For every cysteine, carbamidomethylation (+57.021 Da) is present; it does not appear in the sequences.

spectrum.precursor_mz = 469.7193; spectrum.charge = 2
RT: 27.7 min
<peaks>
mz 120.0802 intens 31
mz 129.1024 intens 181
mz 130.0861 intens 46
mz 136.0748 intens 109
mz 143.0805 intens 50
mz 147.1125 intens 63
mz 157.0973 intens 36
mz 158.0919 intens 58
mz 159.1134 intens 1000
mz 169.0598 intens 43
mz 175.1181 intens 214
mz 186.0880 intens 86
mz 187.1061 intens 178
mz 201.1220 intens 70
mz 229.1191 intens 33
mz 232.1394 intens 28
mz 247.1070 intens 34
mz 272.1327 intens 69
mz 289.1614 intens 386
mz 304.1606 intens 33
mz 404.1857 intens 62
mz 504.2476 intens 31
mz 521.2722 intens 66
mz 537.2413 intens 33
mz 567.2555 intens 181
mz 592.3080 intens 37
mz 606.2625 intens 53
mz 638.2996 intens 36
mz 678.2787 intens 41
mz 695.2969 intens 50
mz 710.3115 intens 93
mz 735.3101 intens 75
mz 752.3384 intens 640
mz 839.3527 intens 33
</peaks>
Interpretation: SVGQYDNR
Match confidence: almost certain
Mods: none
Formula: C38H59N13O15
Error: -1.4 ppm
Intensity explained: 81%
Source protein: cAMP-dependent protein kinase type II-alpha regulatory subunit (Prkar2a, P12368)
Taxon: Rattus norvegicus
Explained peaks:
129.1024: internal-VG-28
136.0748: Imm-Y
157.0973: internal-VG
158.0919: y1-17
159.1134: a2
175.1181: y1
186.0880: internal-GQ
187.1061: b2
272.1327: y2-17
289.1614: y2
404.1857: y3
567.2555: y4
678.2787: y5-17
695.2969: y5
735.3101: y6-17
752.3384: y6

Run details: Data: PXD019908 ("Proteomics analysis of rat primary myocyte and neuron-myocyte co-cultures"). Sample organism: Rattus norvegicus. Protease for the digest: trypsin. Which instrument? Q Exactive.